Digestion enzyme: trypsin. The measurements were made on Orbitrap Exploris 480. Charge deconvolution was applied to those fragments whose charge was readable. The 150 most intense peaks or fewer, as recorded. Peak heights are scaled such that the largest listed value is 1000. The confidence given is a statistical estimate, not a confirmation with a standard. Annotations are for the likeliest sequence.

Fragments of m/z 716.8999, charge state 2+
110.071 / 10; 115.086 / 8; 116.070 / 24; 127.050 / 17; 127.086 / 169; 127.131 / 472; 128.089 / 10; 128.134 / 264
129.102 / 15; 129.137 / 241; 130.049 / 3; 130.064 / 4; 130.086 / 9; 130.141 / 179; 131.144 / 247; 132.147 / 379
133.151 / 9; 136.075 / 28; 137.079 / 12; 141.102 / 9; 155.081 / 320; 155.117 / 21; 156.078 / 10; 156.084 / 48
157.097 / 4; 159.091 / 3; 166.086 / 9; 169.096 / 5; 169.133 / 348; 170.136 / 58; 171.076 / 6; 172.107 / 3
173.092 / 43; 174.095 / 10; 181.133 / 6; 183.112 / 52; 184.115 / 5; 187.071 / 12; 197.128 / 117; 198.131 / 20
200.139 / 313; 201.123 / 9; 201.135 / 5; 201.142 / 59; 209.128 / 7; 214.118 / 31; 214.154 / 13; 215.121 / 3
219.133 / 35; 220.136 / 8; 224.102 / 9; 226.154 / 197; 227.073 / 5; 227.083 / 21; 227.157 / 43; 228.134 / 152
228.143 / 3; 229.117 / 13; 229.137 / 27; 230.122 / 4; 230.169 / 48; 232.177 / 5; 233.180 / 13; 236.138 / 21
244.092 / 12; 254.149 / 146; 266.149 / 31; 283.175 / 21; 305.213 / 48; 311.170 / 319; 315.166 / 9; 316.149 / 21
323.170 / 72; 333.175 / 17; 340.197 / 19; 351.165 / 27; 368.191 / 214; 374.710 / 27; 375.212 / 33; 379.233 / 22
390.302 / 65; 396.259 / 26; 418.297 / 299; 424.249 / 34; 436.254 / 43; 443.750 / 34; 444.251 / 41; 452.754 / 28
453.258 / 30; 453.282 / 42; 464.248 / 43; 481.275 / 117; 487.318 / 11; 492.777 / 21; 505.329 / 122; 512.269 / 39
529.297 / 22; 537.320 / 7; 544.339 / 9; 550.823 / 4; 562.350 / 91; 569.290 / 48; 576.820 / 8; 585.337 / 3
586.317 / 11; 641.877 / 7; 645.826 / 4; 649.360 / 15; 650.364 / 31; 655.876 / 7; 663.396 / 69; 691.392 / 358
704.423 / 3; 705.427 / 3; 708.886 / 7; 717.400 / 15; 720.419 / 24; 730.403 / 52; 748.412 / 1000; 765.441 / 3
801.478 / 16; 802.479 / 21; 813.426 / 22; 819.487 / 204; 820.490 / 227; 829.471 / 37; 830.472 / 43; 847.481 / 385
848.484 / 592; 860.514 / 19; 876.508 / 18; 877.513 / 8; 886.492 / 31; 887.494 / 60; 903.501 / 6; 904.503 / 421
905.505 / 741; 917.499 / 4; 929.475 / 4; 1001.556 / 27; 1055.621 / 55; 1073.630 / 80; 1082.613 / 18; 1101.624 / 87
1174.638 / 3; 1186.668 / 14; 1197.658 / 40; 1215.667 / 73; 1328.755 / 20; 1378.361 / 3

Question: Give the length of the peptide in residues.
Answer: Peptide length = 12 residues.

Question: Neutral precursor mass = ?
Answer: With 1.00728 as the proton mass, (m/z − 1.00728) × 2 = 1431.785 Da.

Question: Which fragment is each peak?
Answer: 219.133 y(2)+ +IS, 333.175 y(3)+ +N, 529.297 y(5)+ +PV, 586.317 y(6)+ +G, 418.297 b(1)+ +[+304.2071]-L, 505.329 b(2)+ +S, 562.350 b(3)+ +G, 691.392 b(4)+ +E, 748.412 b(5)+ +G, 847.481 b(6)+ +V, 904.503 b(7)+ +G, 1001.556 b(8)+ +P, 201.123 y(2)-H2O+, 315.166 y(3)-H2O+, 316.149 y(3)-NH3+, 512.269 y(5)-NH3+, 569.290 y(6)-NH3+, 487.318 b(2)-H2O+, 544.339 b(3)-H2O+, 730.403 b(5)-H2O+, 829.471 b(6)-H2O+, 886.492 b(7)-H2O+, 1082.613 b(9)-H2O+, 390.302 a(1)+, 663.396 a(4)+, 720.419 a(5)+, 819.487 a(6)+, 876.508 a(7)+, 214.118 GVG internal, 244.092 GEG internal, 254.149 VGP internal, 311.170 PVN internal, 368.191 GPVN internal, 305.213 cleaved tag, 127.131 reporter ion, 128.134 reporter ion, 129.137 reporter ion, 130.141 reporter ion, 131.144 reporter ion, 132.147 reporter ion, 133.151 reporter ion, 215.121 GVG internal 13C, 220.136 y(2)+ 13C, 877.513 a(7)+ 13C

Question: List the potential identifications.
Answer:
1) [+304.2071]-LSGEGVGPVNIS 99%

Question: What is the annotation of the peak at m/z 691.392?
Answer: That peak, m/z 691.392, is b(4)+: the first 4 residues (LSGE), charge 1+.

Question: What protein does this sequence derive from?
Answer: Keratin, type II cytoskeletal 5 (Krt5, Q6P6Q2), residues 477 to 488; number of other genes with the same peptide: 1.

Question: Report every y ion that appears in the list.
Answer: y2, y3, y5 and y6.